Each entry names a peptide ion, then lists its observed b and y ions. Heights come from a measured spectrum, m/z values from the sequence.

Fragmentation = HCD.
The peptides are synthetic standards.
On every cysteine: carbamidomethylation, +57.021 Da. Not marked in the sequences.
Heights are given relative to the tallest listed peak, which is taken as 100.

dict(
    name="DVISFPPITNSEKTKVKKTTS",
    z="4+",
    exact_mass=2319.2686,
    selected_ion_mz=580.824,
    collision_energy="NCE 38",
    masses=[106.050, 215.103, 308.145, 328.187, 415.219, 436.240, 446.777, 510.824, 554.653, 564.335, 575.346, 587.004, 663.404, 675.883, 726.407, 782.949, 791.499, 831.475, 880.002, 892.546],
    heights=[34.8, 44.8, 2.1, 8.0, 2.5, 13.8, 3.9, 2.8, 23.0, 12.2, 8.6, 100.0, 7.2, 4.8, 38.8, 12.7, 5.3, 52.0, 38.0, 7.0],
    ann=["y1", "b2", "y3", "b3", "b4", "y4", "y8 2+", "y9 2+", "y15 3+", "y5", "y10 2+", "y16 3+", "y6", "y12 2+", "y13 2+", "y14 2+", "y7", "y15 2+", "y16 2+", "y8"]
)

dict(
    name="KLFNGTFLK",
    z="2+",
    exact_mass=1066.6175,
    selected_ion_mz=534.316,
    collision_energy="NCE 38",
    masses=[147.113, 242.186, 260.197, 407.265, 565.334, 661.367, 679.377, 808.435, 826.446, 939.530],
    heights=[100.0, 10.8, 30.7, 12.2, 13.1, 11.2, 9.6, 13.3, 47.8, 17.4],
    ann=["y1", "b2", "y2", "y3", "y5", "b6", "y6", "b7", "y7", "y8"]
)

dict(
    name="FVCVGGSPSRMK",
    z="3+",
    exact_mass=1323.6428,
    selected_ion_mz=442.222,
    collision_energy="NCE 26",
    masses=[147.113, 247.144, 278.153, 309.673, 353.189, 381.700, 407.175, 410.211, 434.254, 459.745, 521.286, 539.760, 589.294, 618.339, 620.286, 705.371, 762.393, 819.414, 918.483],
    heights=[6.6, 17.1, 1.1, 12.8, 3.6, 2.5, 8.5, 26.2, 2.6, 20.1, 5.0, 100.0, 23.6, 31.5, 1.0, 8.0, 9.0, 70.5, 7.1],
    ann=["y1", "b2", "y2", "y5 2+", "y6 2+", "y7 2+", "b3", "y8 2+", "y3", "y9 2+", "y4", "y10 2+", "y11 2+", "y5", "b6", "y6", "y7", "y8", "y9"]
)

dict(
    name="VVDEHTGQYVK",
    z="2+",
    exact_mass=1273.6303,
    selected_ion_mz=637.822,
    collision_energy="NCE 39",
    masses=[147.113, 199.144, 246.181, 314.171, 594.325, 695.372, 832.431, 866.400, 1076.501],
    heights=[100.0, 31.5, 33.6, 29.3, 45.7, 49.8, 33.3, 58.3, 29.8],
    ann=["y1", "b2", "y2", "b3", "y5", "y6", "y7", "b8", "y9"]
)